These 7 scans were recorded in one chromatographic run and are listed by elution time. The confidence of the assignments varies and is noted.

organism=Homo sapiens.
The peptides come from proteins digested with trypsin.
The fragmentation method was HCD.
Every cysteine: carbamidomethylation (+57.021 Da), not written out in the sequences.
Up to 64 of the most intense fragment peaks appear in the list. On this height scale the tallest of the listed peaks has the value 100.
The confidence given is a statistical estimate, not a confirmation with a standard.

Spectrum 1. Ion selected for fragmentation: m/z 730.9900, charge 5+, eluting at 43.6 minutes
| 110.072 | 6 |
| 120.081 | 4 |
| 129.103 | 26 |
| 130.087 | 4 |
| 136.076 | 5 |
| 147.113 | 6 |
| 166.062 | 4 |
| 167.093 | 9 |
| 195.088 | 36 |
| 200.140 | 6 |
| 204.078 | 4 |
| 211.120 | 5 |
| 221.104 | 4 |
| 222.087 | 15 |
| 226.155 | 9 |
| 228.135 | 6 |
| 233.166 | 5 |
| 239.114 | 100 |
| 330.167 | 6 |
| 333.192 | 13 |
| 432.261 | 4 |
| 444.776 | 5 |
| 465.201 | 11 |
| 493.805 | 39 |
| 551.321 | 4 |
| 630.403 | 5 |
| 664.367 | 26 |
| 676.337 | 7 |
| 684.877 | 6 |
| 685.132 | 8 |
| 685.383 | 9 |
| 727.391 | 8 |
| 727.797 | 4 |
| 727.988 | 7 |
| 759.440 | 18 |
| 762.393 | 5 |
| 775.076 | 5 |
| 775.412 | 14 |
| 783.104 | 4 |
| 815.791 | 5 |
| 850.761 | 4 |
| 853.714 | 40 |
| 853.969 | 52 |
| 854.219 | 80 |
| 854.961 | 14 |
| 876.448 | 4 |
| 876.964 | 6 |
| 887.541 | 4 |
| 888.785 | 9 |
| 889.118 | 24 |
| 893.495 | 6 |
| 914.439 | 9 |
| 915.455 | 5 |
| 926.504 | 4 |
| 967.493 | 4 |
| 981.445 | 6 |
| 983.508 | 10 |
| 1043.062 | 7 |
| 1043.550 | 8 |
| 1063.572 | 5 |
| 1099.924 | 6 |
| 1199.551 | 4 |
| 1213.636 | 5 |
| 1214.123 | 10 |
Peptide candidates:
1) THPKGYTEYKVTAQFISKKDPEDVKEVVVWK picked at isotope +1 [highly likely]
PTMs: none
Residues whose order the peaks leave open: T1-H2, P3-E8, Y9-K10, V11-F15, S17-D20, P21-E22
Annotated peaks: 110.07: imm. H; 120.08: imm. F; 129.10: y1-H2O; 130.09: y1-NH3; 136.08: imm. Y; 147.11: y1; 211.12: a2; 221.10: b2-H2O; 239.11: b2; 333.19: y2; 432.26: y3; 493.81: y8(2+); 551.32: y9(2+); 630.40: y5; 664.37: y11(2+); 676.34: int(PKGYTE); 727.39: precursor-NH3(5+); 759.44: y6; 775.08: b20(3+); 775.41: b20(3+) iso1; 815.79: y21(3+); 876.45: b15(2+); 887.54: y7; 888.79: b23(3+); 889.12: b23(3+) iso1; 893.50: y15(2+); 914.44: b8; 967.49: b17-H2O(2+); 1213.64: y10-NH3

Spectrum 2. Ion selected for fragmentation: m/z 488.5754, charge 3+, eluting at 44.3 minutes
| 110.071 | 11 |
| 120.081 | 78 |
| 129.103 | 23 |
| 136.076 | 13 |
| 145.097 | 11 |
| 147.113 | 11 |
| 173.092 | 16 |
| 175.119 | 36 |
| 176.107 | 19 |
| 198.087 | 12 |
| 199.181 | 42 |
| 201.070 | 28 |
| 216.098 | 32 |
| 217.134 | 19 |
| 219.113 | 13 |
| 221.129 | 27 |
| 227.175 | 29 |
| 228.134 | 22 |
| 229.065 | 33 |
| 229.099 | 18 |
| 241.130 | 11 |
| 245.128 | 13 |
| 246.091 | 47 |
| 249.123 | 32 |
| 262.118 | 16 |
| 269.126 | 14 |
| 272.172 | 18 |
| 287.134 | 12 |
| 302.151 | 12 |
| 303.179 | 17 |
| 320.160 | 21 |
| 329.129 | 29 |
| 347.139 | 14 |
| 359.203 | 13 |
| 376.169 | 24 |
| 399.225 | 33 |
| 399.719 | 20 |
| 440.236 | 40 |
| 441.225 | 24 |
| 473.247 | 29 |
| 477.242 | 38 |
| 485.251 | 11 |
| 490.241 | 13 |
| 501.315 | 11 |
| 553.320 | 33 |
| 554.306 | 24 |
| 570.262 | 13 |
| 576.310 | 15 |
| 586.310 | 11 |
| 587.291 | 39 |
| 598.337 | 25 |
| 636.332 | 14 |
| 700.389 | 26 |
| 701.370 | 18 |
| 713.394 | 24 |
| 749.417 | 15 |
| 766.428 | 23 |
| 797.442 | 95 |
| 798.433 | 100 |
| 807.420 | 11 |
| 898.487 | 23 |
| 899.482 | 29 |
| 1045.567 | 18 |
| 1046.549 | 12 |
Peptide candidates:
1) MNTAFTPFLHQR picked at isotope +1 [more likely than not]
2) MNTAFTPFLHQ(+0.98)R [less likely]
Annotated peaks, taking the likeliest candidate: 110.07: imm. H; 120.08: imm. F; 175.12: y1; 229.07: b2-NH3; 246.09: b2; 269.13: int(NTA-H2O); 287.13: int(NTA); 302.15: int(TAF-H2O); 303.18: y2; 320.16: int(TAF); 329.13: b3-H2O; 347.14: b3; 399.23: y6(2+); 440.24: y3; 553.32: y4; 700.39: y5; 797.44: y6; 898.49: y7; 1045.57: y8

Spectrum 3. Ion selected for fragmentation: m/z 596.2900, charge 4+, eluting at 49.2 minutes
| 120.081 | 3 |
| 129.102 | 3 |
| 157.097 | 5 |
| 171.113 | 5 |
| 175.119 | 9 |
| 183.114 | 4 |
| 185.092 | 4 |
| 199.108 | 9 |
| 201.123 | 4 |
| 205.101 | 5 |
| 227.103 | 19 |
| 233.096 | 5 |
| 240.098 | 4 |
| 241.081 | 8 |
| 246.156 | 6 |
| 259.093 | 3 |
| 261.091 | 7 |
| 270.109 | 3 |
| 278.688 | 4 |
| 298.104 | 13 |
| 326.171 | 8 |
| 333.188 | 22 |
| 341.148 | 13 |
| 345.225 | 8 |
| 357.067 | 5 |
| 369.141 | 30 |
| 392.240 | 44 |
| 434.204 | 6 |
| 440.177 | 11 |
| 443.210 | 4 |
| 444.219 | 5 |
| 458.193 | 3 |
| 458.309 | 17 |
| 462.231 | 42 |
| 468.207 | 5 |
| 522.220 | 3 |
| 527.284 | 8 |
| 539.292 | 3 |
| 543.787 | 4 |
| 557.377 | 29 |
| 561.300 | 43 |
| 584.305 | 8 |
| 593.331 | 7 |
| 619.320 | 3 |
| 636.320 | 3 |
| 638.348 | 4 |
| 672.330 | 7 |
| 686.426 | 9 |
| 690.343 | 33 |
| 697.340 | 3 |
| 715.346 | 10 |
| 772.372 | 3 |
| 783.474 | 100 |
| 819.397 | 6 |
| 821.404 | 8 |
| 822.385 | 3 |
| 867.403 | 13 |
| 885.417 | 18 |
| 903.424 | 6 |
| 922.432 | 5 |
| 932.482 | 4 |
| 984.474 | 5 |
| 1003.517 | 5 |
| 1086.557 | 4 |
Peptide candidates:
1) EEGAAPSPTHVAELATMEVESAR [highly likely]
PTMs: none
Residues whose order the peaks leave open: G3-A5, P6-A15, T16-M17
Annotated peaks: 175.12: y1; 241.08: b2-H2O; 246.16: y2; 259.09: b2; 298.10: b3-H2O; 333.19: y3; 369.14: b4-H2O; 440.18: b5-H2O; 444.22: y4-H2O; 458.19: b5; 462.23: y4; 561.30: y5; 619.32: int(PSPTHV); 672.33: y6-H2O; 690.34: y6; 772.37: b16-H2O(2+); 922.43: y8

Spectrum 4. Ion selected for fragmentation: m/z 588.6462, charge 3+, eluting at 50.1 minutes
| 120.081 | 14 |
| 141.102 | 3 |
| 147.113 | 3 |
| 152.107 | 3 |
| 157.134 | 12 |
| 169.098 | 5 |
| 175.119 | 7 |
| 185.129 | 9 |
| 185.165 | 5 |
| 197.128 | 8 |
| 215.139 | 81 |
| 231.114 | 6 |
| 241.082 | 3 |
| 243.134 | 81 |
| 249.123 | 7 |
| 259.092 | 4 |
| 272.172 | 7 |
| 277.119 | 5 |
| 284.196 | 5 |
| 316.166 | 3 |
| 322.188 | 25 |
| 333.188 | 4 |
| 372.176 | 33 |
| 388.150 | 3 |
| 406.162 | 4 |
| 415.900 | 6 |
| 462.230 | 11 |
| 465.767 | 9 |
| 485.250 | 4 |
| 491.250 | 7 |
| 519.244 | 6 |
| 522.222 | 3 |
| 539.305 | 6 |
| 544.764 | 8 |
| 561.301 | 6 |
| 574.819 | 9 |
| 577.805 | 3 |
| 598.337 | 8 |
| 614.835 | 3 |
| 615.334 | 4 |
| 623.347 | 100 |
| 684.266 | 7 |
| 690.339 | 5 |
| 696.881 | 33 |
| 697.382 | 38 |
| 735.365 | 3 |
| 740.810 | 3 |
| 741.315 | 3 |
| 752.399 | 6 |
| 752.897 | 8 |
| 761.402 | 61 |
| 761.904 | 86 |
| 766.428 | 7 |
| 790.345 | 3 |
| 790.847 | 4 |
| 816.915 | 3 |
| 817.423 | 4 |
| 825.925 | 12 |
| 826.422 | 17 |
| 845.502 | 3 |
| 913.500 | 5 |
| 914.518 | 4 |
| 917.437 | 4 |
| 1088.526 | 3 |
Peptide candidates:
1) LEEFPAFPRAQVFGR [almost certain]
PTMs: none
Residues whose order the peaks leave open: P8-G14
Annotated peaks: 120.08: imm. F; 141.10: int(PA-CO); 169.10: int(PA); 175.12: y1; 215.14: a2; 241.08: int(EE-H2O); 243.13: b2; 249.12: int(EF-CO); 259.09: int(EE); 277.12: int(EF); 316.17: int(FPA); 372.18: b3; 388.15: int(EEF-H2O); 406.16: int(EEF); 465.77: y8(2+); 491.25: a4; 519.24: b4; 539.31: y9(2+); 574.82: y10(2+); 614.84: y11-NH3(2+); 615.33: y11-NH3(2+) iso1; 623.35: y11(2+); 696.88: y12(2+); 697.38: y12(2+) iso1; 752.40: y13-H2O(2+); 752.90: y13-H2O(2+) iso1; 761.40: y13(2+); 761.90: y13(2+) iso1; 816.92: y14-H2O(2+); 817.42: y14-H2O(2+) iso1; 825.93: y14(2+); 826.42: y14(2+) iso1; 913.50: y8-NH3

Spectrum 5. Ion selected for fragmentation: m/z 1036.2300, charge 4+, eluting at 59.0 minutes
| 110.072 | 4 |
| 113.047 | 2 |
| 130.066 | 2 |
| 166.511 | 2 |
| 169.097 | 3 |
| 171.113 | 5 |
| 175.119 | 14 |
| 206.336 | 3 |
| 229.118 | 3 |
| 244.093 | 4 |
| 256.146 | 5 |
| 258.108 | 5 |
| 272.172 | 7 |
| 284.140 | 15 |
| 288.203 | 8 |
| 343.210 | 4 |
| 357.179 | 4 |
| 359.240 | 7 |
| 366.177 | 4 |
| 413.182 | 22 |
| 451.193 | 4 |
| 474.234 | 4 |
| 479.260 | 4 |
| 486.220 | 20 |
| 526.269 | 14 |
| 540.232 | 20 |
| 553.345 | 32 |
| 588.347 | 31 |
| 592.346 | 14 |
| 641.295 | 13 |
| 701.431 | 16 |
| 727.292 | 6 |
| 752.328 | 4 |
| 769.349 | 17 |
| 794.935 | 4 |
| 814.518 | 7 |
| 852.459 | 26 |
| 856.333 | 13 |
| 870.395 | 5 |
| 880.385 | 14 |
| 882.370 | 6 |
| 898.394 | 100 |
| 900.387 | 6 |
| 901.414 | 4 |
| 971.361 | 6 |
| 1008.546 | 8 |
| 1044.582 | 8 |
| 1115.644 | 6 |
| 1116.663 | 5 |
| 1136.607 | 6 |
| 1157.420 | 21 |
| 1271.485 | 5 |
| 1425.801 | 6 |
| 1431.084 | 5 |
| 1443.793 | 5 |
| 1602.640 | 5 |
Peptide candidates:
1) LDQEPWEPGGQ(+0.98)EEEEDGEGGPTPAYLSQATELITQALR [about even]
2) LDQEPWEPGGQEEEEDGEGGPTPAYLSQ(+0.98)ATELITQALR [less likely]
3) LDQEPWEPGGQEEEEDGEGGPTPAYLSQATELITQALR picked at isotope +1 [less likely]
Annotated peaks, taking the likeliest candidate: 169.10: int(PA); 175.12: y1; 229.12: b2; 244.09: int(DQ); 256.15: int(PW-CO); 258.11: int(QE); 284.14: int(PW); 288.20: y2; 357.18: b3; 359.24: y3; 413.18: int(EPW); 486.22: b4; 588.35: y5; 701.43: y6; 752.33: b6-NH3; 769.35: b6; 794.94: y14-H2O(2+); 814.52: y7; 870.40: a7; 880.39: b7-H2O; 898.39: b7; 1115.64: y10; 1425.80: y13-H2O

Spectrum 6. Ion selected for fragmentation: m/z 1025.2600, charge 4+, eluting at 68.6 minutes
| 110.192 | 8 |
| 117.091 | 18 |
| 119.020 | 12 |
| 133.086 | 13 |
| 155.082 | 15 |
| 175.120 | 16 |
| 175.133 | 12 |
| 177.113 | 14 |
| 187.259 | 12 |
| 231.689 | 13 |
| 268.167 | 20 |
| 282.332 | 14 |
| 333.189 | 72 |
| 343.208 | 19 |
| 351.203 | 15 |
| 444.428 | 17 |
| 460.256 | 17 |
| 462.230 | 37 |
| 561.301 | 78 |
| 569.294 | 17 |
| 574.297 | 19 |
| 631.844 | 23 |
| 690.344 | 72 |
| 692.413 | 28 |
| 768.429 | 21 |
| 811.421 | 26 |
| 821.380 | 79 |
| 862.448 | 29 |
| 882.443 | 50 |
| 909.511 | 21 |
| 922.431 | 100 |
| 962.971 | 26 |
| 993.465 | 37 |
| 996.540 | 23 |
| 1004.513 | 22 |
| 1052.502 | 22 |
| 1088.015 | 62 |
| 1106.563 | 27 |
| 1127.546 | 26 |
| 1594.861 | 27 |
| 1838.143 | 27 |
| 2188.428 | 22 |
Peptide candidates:
1) GPLTEAELALFDPFSKEEGAAPSPTHVAELATMEVESAR [highly likely]
PTMs: none
Residues whose order the peaks leave open: G1-P2, T4-A6, E7-L8, A9-A21, P22-E29, S37-A38
Annotated peaks: 155.08: b2; 175.12: y1; 268.17: b3; 333.19: y3; 351.20: b4-H2O; 460.26: int(PFSK); 462.23: y4; 561.30: y5; 569.29: b6; 690.34: y6; 811.42: b8; 821.38: y7; 922.43: y8; 962.97: y18(2+); 993.47: y9; 1106.56: y10; 1127.55: b22-NH3(2+)

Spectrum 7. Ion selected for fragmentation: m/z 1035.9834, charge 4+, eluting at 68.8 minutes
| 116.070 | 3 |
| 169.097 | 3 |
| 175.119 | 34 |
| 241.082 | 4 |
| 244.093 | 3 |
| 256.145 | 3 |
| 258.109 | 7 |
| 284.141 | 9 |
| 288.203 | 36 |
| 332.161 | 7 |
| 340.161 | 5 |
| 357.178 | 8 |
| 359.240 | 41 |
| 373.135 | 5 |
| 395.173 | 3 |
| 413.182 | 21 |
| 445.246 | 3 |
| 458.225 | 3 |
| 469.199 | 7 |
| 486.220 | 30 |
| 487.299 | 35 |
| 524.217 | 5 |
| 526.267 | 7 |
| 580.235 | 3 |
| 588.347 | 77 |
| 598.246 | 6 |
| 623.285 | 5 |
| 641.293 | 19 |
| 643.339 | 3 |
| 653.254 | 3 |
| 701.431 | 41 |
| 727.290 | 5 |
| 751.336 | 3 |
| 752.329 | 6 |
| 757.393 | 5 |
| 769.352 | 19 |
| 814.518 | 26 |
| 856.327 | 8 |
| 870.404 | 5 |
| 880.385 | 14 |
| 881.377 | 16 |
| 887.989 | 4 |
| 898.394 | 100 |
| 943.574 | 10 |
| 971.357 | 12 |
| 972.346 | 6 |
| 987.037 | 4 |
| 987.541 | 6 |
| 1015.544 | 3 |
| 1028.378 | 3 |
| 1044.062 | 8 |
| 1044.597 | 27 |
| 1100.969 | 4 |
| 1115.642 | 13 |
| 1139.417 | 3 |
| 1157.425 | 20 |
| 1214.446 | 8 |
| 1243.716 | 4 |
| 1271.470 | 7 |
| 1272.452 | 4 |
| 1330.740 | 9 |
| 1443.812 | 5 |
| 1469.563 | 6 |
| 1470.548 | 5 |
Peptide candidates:
1) LDQEPWEPGGQEEEEDGEGGPTPAYLSQATELITQALR [almost certain]
PTMs: none
Residues whose order the peaks leave open: L1-Q3, P5-W6, P8-E18, P21-T22, P23-Y25, S27-Q28, T30-E31
Annotated peaks: 169.10: int(PA); 175.12: y1; 244.09: int(DQ); 256.15: int(PW-CO); 258.11: int(QE); 284.14: int(PW); 288.20: y2; 332.16: int(PAY); 340.16: int(PGGQ); 357.18: b3; 359.24: y3; 373.14: int(DQE); 395.17: int(EPW-H2O); 413.18: int(EPW); 445.25: int(PAYL); 458.23: a4; 486.22: b4; 487.30: y4; 588.35: y5; 598.25: int(PGGQEE); 701.43: y6; 751.34: b6-H2O; 752.33: b6-NH3; 769.35: b6; 814.52: y7; 870.40: a7; 880.39: b7-H2O; 887.99: y16(2+); 898.39: b7; 987.04: y18(2+); 987.54: y18(2+) iso1; 1015.54: y19(2+); 1044.06: y20(2+); 1044.60: y9; 1115.64: y10; 1330.74: y12; 1443.81: y13